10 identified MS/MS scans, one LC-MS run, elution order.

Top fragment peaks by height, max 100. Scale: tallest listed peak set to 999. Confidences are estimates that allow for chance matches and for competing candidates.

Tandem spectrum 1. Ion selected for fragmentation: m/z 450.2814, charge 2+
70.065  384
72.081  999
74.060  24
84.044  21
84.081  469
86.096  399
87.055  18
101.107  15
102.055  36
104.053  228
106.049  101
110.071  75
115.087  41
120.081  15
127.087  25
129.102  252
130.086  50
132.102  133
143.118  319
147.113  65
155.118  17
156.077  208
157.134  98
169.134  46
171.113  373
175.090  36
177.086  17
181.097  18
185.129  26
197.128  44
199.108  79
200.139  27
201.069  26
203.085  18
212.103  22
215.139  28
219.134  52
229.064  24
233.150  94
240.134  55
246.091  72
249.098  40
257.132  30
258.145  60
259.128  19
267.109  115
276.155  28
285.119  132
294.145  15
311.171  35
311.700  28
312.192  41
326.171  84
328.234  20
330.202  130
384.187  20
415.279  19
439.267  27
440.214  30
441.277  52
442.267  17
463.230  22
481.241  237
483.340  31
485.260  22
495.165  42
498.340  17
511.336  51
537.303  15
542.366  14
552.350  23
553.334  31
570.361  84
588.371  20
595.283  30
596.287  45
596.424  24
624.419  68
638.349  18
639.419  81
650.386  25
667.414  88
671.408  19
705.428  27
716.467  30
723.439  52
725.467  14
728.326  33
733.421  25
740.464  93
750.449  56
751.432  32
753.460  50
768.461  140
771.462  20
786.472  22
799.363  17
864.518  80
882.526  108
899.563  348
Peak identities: 132.102 (y1) | 233.150 (y2) | 330.202 (y3) | 771.462 (y7) | 200.139 (b2) | 328.234 (b3) | 570.361 (b5) | 667.414 (b6) | 768.461 (b7) | 215.139 (y2-H2O) | 312.192 (y3-H2O) | 439.267 (b4-H2O) | 552.350 (b5-H2O) | 553.334 (b5-NH3) | 650.386 (b6-NH3) | 750.449 (b7-H2O) | 751.432 (b7-NH3) | 101.107 (a1) | 542.366 (a5) | 639.419 (a6) | 740.464 (a7) | 441.277 (p-H2O++) | 442.267 (internal AKEL) | 70.065 (imm. P) | 74.060 (imm. T) | 84.044 (imm. E-H2O) | 84.081 (imm. K-NH3) | 86.096 (imm. L/I) | 102.055 (imm. E)
Proposed sequence: KAKELPTL
Conf.: 0.99
Mods: none
Monoisotopic mass: 898.5488 Da
Intensity explained: 32%
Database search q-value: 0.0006
Source protein: Phosphatidylinositol 5-phosphate 4-kinase type-2 alpha (PIP4K2A, P48426)
Position in protein: 226-233

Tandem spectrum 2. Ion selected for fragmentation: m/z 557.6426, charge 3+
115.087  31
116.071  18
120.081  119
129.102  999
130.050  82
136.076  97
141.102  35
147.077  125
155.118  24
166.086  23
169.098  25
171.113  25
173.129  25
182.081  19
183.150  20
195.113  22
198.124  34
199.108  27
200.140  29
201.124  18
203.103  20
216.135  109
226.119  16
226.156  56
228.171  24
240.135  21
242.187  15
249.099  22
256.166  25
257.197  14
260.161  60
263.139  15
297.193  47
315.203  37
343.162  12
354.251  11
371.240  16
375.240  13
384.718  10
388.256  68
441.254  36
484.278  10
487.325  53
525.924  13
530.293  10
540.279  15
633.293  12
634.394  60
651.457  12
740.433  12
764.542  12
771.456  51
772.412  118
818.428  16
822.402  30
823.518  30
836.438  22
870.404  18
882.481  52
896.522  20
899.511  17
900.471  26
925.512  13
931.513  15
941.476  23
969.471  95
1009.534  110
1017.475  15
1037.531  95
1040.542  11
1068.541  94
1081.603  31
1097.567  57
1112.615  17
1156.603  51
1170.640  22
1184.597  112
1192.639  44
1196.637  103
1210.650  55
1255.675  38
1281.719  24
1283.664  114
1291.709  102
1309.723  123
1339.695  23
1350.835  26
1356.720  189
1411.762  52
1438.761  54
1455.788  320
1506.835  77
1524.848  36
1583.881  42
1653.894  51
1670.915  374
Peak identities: 147.077 (y1) | 260.161 (y2) | 388.256 (y3) | 487.325 (y4) | 634.394 (y5) | 771.456 (y6) | 899.511 (y7) | 1170.640 (y9) | 1356.720 (y10) | 1455.788 (y11) | 1583.881 (y12) | 216.135 (b2) | 315.203 (b3) | 772.412 (b6) | 900.471 (b7) | 1037.531 (b8) | 1184.597 (b9) | 1283.664 (b10) | 1411.762 (b11) | 1524.848 (b12) | 130.050 (y1-NH3) | 882.481 (y7-NH3) | 1339.695 (y10-NH3) | 1438.761 (y11-NH3) | 198.124 (b2-H2O) | 199.108 (b2-NH3) | 297.193 (b3-H2O) | 1506.835 (b12-H2O) | 1009.534 (a8) | 1156.603 (a9) | 1255.675 (a10) | 1670.915 (p) | 375.240 (internal FVK) | 120.081 (imm. F)
Proposed sequence: SKVWRDQHFVKIQ
Conf.: 0.99
Mods: none
Monoisotopic mass: 1669.9053 Da
Intensity explained: 50%
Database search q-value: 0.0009
Source protein: Transferrin receptor protein 1 (TFRC, P02786)
Position in protein: 179-191

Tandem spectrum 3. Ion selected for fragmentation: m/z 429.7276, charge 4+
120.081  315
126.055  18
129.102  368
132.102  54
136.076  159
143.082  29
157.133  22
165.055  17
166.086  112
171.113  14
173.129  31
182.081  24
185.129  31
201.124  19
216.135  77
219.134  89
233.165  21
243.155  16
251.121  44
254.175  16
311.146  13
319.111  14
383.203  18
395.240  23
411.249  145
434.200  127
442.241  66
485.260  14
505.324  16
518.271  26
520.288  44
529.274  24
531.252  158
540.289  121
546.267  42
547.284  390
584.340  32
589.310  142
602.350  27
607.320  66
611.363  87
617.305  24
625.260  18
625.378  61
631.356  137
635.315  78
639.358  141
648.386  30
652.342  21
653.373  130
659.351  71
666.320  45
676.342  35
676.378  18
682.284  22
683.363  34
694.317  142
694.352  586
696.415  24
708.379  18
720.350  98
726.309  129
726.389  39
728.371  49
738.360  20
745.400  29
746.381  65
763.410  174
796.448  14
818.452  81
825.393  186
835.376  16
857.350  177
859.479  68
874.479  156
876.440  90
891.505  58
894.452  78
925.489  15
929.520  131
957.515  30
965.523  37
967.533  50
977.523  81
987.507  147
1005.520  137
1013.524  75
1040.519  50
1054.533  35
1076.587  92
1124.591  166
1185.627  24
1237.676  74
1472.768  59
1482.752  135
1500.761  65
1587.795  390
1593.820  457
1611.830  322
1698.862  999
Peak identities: 434.200 (y4) | 547.284 (y5) | 694.352 (y6) | 825.393 (y7) | 1040.519 (y9) | 1472.768 (y12) | 1587.795 (y13) | 676.378 (b5) | 763.410 (b6) | 891.505 (b7) | 529.274 (y5-H2O) | 676.342 (y6-H2O) | 728.371 (y12-NH3++) | 383.203 (b3-NH3) | 546.267 (b4-NH3) | 659.351 (b5-NH3) | 745.400 (b6-H2O) | 746.381 (b6-NH3) | 874.479 (b7-NH3) | 1005.520 (b8-NH3) | 1593.820 (b13-NH3) | 216.135 (a2) | 648.386 (a5) | 442.241 (internal LRGD) | 520.288 (internal RYIS) | 120.081 (imm. F) | 136.076 (imm. Y)
Proposed sequence: KDRYISKMFLRGDS
Conf.: 0.99
Mods: none
Monoisotopic mass: 1714.8825 Da
Intensity explained: 39%
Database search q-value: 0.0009
Source protein: Small nuclear ribonucleoprotein Sm D2 (SNRPD2, P62316)
Position in protein: 92-105

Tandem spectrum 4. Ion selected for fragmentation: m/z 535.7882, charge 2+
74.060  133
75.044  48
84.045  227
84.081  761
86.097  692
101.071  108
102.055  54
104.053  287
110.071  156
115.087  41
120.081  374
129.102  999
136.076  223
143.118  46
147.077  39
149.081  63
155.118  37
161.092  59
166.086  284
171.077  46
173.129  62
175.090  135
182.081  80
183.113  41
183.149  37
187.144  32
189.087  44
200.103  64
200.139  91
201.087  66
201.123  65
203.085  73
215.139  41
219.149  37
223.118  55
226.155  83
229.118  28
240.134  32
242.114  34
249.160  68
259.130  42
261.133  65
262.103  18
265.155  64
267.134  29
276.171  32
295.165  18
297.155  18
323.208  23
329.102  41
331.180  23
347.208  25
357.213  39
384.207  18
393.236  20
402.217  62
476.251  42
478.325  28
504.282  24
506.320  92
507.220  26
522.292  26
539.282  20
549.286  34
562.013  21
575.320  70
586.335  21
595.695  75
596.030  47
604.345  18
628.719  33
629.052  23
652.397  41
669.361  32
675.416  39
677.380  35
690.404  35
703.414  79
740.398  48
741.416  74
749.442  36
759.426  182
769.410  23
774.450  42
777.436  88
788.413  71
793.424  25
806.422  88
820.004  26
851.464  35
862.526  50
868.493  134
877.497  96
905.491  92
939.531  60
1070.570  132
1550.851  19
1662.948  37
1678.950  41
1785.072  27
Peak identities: 166.086 (y1) | 265.155 (y2) | 522.292 (y4) | 669.361 (y5) | 740.398 (y6) | 868.493 (y7) | 939.531 (y8) | 203.085 (b2) | 331.180 (b3) | 402.217 (b4) | 549.286 (b5) | 677.380 (b6) | 806.422 (b7) | 905.491 (b8) | 504.282 (y4-H2O) | 851.464 (y7-NH3) | 384.207 (b4-H2O) | 788.413 (b7-H2O) | 175.090 (a2) | 877.497 (a8) | 1070.570 (p) | 347.208 (internal KAF) | 357.213 (internal KEV) | 476.251 (internal AFKE) | 84.045 (imm. E-H2O) | 84.081 (imm. K-NH3) | 102.055 (imm. E) | 104.053 (imm. M) | 120.081 (imm. F)
Proposed sequence: MAKAFKEVF
Conf.: 0.99
Mods: none
Monoisotopic mass: 1069.5630 Da
Intensity explained: 39%
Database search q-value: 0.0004
Source protein: 1-phosphatidylinositol 4,5-bisphosphate phosphodiesterase gamma-2 (PLCG2, P16885)
Position in protein: 417-425
Probably mixed in: RVHLPSSIY/2 at m/z 536.30, with 182.081 (y1) | 295.165 (y2) | 393.236 (b3) | 506.320 (b4) | 690.404 (b6) | 777.436 (b7)

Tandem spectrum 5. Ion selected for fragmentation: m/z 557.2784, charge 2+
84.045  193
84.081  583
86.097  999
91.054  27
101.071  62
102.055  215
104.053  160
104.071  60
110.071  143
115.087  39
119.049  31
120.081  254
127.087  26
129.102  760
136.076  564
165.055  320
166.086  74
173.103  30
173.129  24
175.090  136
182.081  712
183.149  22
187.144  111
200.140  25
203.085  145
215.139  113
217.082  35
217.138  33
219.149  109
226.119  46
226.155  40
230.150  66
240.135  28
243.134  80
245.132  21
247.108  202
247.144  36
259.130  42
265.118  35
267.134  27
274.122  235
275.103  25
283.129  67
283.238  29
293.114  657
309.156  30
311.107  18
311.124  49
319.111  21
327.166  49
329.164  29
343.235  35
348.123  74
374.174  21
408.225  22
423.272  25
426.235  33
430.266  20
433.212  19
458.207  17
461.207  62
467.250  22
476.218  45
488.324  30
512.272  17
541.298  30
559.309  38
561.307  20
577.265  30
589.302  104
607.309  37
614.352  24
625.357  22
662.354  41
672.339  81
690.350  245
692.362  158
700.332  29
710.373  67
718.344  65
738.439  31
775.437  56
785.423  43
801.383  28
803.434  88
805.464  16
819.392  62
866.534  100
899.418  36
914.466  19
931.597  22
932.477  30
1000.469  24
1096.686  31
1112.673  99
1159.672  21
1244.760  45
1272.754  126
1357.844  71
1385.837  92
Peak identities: 182.081 (y1) | 311.124 (y2) | 899.418 (y7) | 1000.469 (y8) | 215.139 (b2) | 343.235 (b3) | 430.266 (b4) | 559.309 (b5) | 690.350 (b6) | 803.434 (b7) | 932.477 (b8) | 293.114 (y2-H2O) | 541.298 (b5-H2O) | 672.339 (b6-H2O) | 785.423 (b7-H2O) | 914.466 (b8-H2O) | 187.144 (a2) | 662.354 (a6) | 775.437 (a7) | 348.123 (internal SEM) | 374.174 (internal EMI) | 461.207 (internal SEMI) | 476.218 (internal KSEM) | 84.045 (imm. E-H2O) | 84.081 (imm. K-NH3) | 86.097 (imm. L/I) | 102.055 (imm. E) | 104.053 (imm. M) | 136.076 (imm. Y)
Proposed sequence: ITKSEMIEY
Conf.: 0.99
Mods: none
Monoisotopic mass: 1112.5424 Da
Intensity explained: 52%
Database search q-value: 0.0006
Source protein: Bifunctional glutamate/proline--tRNA ligase (EPRS1, P07814)
Position in protein: 1032-1040
Probably mixed in: FVKLLTKTY/2 at m/z 556.84, with 247.144 (b2) | 283.129 (y2) | 488.324 (b4) | 512.272 (y4) | 625.357 (y5) | 738.439 (y6) | 866.534 (y7) | 931.597 (b8)

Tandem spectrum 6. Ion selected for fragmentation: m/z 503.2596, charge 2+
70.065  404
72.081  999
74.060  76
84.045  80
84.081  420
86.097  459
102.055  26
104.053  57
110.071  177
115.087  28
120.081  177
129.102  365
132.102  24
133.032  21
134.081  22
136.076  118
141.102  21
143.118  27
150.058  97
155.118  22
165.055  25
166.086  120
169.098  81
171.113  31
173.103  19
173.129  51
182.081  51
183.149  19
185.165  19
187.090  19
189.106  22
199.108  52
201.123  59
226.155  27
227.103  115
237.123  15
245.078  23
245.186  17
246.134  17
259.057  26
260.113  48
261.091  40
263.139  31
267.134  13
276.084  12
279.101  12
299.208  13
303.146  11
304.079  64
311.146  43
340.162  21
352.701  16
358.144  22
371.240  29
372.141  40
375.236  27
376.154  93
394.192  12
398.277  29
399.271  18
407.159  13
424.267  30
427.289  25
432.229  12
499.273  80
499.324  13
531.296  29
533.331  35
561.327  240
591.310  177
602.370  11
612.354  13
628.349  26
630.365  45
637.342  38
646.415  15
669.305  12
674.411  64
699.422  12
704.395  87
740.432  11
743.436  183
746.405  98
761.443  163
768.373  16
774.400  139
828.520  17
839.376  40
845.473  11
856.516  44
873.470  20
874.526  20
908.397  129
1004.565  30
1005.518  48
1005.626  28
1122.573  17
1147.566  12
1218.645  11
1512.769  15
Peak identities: 150.058 (y1) | 279.101 (y2) | 376.154 (y3) | 432.229 (b4) | 531.296 (b5) | 630.365 (b6) | 261.091 (y2-H2O) | 358.144 (y3-H2O) | 612.354 (b6-H2O) | 602.370 (a6) | 1005.518 (p) | 299.208 (internal KAV) | 398.277 (internal KAVV) | 70.065 (imm. P) | 72.081 (imm. V) | 74.060 (imm. T) | 84.045 (imm. E-H2O) | 84.081 (imm. K-NH3) | 102.055 (imm. E) | 104.053 (imm. M)
Proposed sequence: MTKAVVPEM
Conf.: 0.99
Mods: none
Monoisotopic mass: 1004.5035 Da
Intensity explained: 36%
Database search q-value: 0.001

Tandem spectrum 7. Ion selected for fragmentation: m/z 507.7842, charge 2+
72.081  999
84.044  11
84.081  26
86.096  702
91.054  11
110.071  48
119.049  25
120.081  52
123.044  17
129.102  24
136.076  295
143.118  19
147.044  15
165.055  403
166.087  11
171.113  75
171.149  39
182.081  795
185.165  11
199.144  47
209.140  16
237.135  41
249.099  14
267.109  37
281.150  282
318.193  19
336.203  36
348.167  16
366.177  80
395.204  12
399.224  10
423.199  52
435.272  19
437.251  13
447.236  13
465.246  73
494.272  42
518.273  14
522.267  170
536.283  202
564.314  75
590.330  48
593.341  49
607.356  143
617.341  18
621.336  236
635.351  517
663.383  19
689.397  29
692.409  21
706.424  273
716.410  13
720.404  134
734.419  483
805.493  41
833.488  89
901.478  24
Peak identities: 182.081 (y1) | 281.150 (y2) | 901.478 (y8) | 171.113 (b2) | 399.224 (b4) | 536.283 (b5) | 635.351 (b6) | 734.419 (b7) | 833.488 (b8) | 518.273 (b5-H2O) | 617.341 (b6-H2O) | 716.410 (b7-H2O) | 143.118 (a2) | 607.356 (a6) | 706.424 (a7) | 805.493 (a8) | 171.149 (internal VV-CO) | 199.144 (internal VV) | 209.140 (internal HV-CO) | 237.135 (internal HV) | 249.099 (internal EH-H2O) | 267.109 (internal EH) | 336.203 (internal HVV) | 348.167 (internal VEH-H2O) | 366.177 (internal VEH) | 423.199 (internal GVEH) | 435.272 (internal HVVV) | 465.246 (internal VEHV) | 72.081 (imm. V) | 84.044 (imm. E-H2O) | 86.096 (imm. L/I) | 110.071 (imm. H) | 136.076 (imm. Y)
Proposed sequence: IGVEHVVVY
Conf.: 0.99
Mods: none
Monoisotopic mass: 1013.5546 Da
Intensity explained: 79%
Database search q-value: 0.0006
Source protein: Elongation factor Tu, mitochondrial (TUFM, P49411)
Position in protein: 174-182

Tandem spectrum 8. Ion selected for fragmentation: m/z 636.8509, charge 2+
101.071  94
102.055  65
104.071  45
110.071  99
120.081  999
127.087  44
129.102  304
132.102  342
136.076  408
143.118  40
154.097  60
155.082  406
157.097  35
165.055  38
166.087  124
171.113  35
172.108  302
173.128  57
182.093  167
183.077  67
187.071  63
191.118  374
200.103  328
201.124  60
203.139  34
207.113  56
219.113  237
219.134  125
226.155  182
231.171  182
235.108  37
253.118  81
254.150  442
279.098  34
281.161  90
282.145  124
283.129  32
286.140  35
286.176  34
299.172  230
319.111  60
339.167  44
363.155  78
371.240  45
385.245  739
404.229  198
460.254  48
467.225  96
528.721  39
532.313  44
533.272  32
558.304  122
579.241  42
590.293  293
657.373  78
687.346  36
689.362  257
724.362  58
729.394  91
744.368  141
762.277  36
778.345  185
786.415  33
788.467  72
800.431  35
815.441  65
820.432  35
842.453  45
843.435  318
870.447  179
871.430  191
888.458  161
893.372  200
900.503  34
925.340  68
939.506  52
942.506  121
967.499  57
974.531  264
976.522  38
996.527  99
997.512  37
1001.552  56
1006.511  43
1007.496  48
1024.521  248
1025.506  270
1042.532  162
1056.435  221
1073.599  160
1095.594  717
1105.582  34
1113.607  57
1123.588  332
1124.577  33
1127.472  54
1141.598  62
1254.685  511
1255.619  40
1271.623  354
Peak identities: 132.102 (y1) | 231.171 (y2) | 385.245 (y4) | 532.313 (y5) | 788.467 (y8) | 974.531 (y10) | 1073.599 (y11) | 200.103 (b2) | 299.172 (b3) | 888.458 (b9) | 1042.532 (b11) | 1141.598 (b12) | 182.093 (b2-H2O) | 183.077 (b2-NH3) | 281.161 (b3-H2O) | 282.145 (b3-NH3) | 339.167 (b4-NH3) | 467.225 (b5-H2O) | 724.362 (b8-NH3) | 870.447 (b9-H2O) | 871.430 (b9-NH3) | 967.499 (b10-H2O) | 1024.521 (b11-H2O) | 1025.506 (b11-NH3) | 1123.588 (b12-H2O) | 1124.577 (b12-NH3) | 101.071 (a1) | 172.108 (a2) | 1113.607 (a12) | 127.087 (internal PG-CO) | 129.102 (internal VG-CO) | 143.118 (internal AV-CO) | 155.082 (internal PG) | 157.097 (internal VG) | 171.113 (internal AV) | 187.071 (internal GE) | 254.150 (internal PGV) | 286.140 (internal VGE) | 404.229 (internal KAGF) | 102.055 (imm. E) | 120.081 (imm. F)
Proposed sequence: QAVGEKAGFPGVL
Conf.: 0.99
Mods: none
Monoisotopic mass: 1271.6874 Da
Intensity explained: 53%
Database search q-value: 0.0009
Source protein: Phosphoinositide 3-kinase regulatory subunit 5 (PIK3R5, Q8WYR1)
Position in protein: 258-270

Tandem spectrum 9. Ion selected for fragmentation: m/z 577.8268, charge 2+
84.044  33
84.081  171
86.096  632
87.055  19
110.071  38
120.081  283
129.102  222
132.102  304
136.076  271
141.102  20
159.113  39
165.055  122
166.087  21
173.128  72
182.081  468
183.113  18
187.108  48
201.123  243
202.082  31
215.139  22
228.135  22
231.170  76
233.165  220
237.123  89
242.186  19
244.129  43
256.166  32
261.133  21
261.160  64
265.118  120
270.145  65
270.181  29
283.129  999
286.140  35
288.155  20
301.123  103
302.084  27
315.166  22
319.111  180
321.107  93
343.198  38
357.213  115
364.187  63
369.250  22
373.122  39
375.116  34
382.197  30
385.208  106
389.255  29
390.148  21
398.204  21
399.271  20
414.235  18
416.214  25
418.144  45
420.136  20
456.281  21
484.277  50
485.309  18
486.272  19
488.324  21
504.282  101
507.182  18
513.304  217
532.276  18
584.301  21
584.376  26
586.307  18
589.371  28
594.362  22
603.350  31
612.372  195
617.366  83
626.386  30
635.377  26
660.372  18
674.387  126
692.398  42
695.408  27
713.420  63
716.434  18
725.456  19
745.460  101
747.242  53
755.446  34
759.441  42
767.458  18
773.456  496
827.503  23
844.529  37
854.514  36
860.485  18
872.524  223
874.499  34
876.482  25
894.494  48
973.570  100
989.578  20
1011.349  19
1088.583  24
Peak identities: 182.081 (y1) | 283.129 (y2) | 382.197 (y3) | 894.494 (y8) | 261.160 (b2) | 389.255 (b3) | 504.282 (b4) | 617.366 (b5) | 674.387 (b6) | 773.456 (b7) | 872.524 (b8) | 973.570 (b9) | 265.118 (y2-H2O) | 364.187 (y3-H2O) | 876.482 (y8-H2O) | 486.272 (b4-H2O) | 755.446 (b7-H2O) | 854.514 (b8-H2O) | 233.165 (a2) | 589.371 (a5) | 745.460 (a7) | 844.529 (a8) | 173.128 (internal VT-CO) | 183.113 (internal VT-H2O) | 201.123 (internal VT) | 242.186 (internal LK) | 244.129 (internal KD) | 256.166 (internal GVV) | 270.181 (internal IGV) | 286.140 (internal DIG) | 357.213 (internal LKD) | 369.250 (internal IGVV) | 385.208 (internal DIGV) | 414.235 (internal KDIG) | 84.081 (imm. K-NH3) | 86.096 (imm. L/I) | 120.081 (imm. F) | 136.076 (imm. Y)
Proposed sequence: FLKDIGVVTY
Conf.: 0.99
Mods: none
Monoisotopic mass: 1153.6383 Da
Intensity explained: 64%
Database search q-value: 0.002
Source protein: DNA helicase B (HELB, Q8NG08)
Position in protein: 337-346

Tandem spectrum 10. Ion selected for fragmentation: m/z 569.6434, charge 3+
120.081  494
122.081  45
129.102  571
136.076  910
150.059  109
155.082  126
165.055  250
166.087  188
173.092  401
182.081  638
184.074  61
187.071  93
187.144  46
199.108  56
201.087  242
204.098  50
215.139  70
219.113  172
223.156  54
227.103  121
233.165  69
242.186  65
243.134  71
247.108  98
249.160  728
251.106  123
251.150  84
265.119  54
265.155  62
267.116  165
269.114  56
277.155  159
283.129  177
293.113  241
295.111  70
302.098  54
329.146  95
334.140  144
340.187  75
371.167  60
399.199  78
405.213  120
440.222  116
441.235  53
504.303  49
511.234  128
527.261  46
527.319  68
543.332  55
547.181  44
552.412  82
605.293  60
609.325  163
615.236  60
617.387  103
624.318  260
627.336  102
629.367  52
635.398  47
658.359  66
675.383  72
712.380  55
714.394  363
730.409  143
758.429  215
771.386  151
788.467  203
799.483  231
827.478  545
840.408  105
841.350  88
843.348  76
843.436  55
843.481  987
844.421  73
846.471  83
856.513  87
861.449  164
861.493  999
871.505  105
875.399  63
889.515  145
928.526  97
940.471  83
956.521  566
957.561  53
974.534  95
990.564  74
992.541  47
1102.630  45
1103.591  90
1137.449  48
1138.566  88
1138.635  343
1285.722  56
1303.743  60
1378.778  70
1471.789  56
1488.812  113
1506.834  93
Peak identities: 204.098 (y2) | 730.409 (y7) | 861.449 (y8) | 974.534 (y9) | 1102.630 (y10) | 1378.778 (y12) | 1506.834 (y13) | 201.087 (b2) | 329.146 (b3) | 605.293 (b5) | 846.471 (b7) | 187.071 (y2-NH3) | 302.098 (y3-NH3) | 843.436 (y8-H2O) | 844.421 (y8-NH3) | 956.521 (y9-H2O) | 1488.812 (y13-H2O) | 173.092 (a2) | 405.213 (internal QYL) | 136.076 (imm. Y)
Proposed sequence: AEQYLKIMGKILDQG
Conf.: 0.99
Mods: none
Monoisotopic mass: 1705.9073 Da
Intensity explained: 22%
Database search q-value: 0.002
Source protein: Endoplasmic reticulum resident protein 29 (ERP29, P30040)
Position in protein: 199-213

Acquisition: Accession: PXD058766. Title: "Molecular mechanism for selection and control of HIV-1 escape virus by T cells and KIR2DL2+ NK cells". The study's record names Homo sapiens and Human immunodeficiency virus 1. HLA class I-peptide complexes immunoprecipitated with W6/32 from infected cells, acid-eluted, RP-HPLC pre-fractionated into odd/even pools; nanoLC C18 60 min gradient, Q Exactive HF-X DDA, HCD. Experimental condition: strain: CD4.221-C*12:02; material: B lymphoblastoid cells; treatment: HIV-1 NL4-3 PolV472A infection; genotype: virus Pol V472A mutant; time: 3 days post infection; extract: HLA class I peptides (W6/32 immunoprecipitation); fraction: even fraction pool. Sample preparation did not include digestion with a protease.